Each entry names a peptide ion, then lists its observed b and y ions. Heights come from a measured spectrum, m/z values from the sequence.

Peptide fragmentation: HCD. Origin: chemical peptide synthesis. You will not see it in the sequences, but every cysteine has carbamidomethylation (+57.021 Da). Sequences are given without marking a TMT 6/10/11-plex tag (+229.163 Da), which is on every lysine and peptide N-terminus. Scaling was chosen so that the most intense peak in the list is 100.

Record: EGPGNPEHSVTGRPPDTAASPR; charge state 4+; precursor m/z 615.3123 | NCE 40
175.119 8 y1
272.172 7 y2
359.213 16 b1
407.706 2 y8^2
416.234 27 b2
430.241 3 y4
456.233 11 y9^2
501.278 12 y5
513.287 2 b3
516.934 6 y15^3
524.256 6 b8^2
562.794 4 y11^2
567.773 4 b9^2
570.308 29 b4
592.299 2 y17^3
602.326 36 y6
613.318 16 y12^2
630.314 1 y18^3
662.852 23 y13^2
684.351 100 b5
696.341 1 b12^2
706.368 61 y14^2
717.353 4 y7
774.898 34 y15^2
781.404 4 b6
814.405 8 y8
839.419 6 y16^2
887.945 7 y17^2
910.447 27 b7
911.458 47 y9
1050.519 1 b19^2

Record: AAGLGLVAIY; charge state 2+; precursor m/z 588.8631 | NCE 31
182.081 4 y1
295.165 6 y2
429.266 1 b3
542.350 4 b4
599.371 35 b5
712.456 100 b6
811.524 30 b7
882.561 65 b8
995.645 2 b9

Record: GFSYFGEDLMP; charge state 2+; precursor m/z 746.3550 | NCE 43
116.071 62 y1
247.111 8 y2
287.192 13 b1
434.260 23 b2
521.292 57 b3
684.355 96 b4
831.424 37 b5
888.445 26 b6
1017.488 16 b7
1132.515 100 b8
1245.599 3 b9

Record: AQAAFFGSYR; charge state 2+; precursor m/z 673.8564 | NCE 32
175.119 85 y1
301.207 69 b1
338.182 8 y2
429.266 54 b2
482.236 15 y4
500.303 38 b3
571.340 77 b4
718.409 100 b5
776.373 23 y6
847.410 38 y7
865.477 38 b6
918.447 54 y8
922.498 38 b7
1009.530 46 b8
1046.505 69 y9

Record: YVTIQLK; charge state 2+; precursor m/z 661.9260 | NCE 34
376.276 77 y1
393.234 100 b1
489.360 44 y2
492.302 77 b2
593.350 61 b3
617.418 67 y3
706.434 45 b4
730.502 38 y4
831.550 83 y5
834.492 47 b5
930.619 56 y6
947.576 27 b6